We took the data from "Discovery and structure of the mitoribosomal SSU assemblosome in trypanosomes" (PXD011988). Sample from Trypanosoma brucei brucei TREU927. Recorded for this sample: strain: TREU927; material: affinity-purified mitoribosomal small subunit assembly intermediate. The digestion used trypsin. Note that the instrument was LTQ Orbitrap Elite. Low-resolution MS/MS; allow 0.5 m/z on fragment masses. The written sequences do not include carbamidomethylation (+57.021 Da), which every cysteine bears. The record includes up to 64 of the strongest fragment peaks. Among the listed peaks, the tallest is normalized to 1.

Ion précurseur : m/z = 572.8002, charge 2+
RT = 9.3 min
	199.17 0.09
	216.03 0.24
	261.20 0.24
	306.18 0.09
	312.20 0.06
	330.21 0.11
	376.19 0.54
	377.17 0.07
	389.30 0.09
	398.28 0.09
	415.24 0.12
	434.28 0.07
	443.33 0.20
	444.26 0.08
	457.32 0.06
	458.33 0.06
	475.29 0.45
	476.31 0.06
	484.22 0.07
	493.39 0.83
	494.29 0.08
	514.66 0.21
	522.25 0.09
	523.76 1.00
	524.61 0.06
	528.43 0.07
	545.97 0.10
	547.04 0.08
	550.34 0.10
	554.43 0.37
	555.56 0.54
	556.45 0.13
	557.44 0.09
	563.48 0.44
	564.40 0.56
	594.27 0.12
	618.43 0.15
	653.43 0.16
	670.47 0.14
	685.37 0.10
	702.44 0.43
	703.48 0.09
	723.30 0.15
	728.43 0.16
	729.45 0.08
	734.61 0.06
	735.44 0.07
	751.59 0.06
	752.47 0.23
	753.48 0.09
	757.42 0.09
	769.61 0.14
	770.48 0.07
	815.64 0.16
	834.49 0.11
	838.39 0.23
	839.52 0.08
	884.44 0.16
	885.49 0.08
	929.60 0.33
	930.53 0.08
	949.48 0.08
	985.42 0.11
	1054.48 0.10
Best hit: TNNLQVVDNK
Probability correct: 0.99
Mods: none; Formula: C47H81N15O18; Mass error: -2.2 ppm; Share of listed intensity explained: 45%; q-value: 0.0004; Protein: Uncharacterized protein (Tb08.28L1.130, Q57YZ6); Organism: Trypanosoma brucei
Peak assignments:
b(2)-NH3 199.17
b(2) 216.03
y(2) 261.20
b(3)-H2O 312.20
b(3) 330.21
y(3) 376.19
y(3) M+1 377.17
a(4) 415.24
b(4) 443.33
b(4) M+1 444.26
y(4)-H2O 457.32
y(4)-NH3 458.33
y(4) 475.29
y(4) M+1 476.31
parent-H2O(2+) 563.48
b(6)-NH3 653.43
b(6) 670.47
y(6)-NH3 685.37
y(6) 702.44
y(6) M+1 703.48
b(7)-H2O 751.59
b(7)-NH3 752.47
b(7)-NH3 M+1 753.48
b(7) 769.61
b(7) M+1 770.48
y(7) 815.64
b(8) 884.44
b(8) M+1 885.49
y(8) 929.60
y(8) M+1 930.53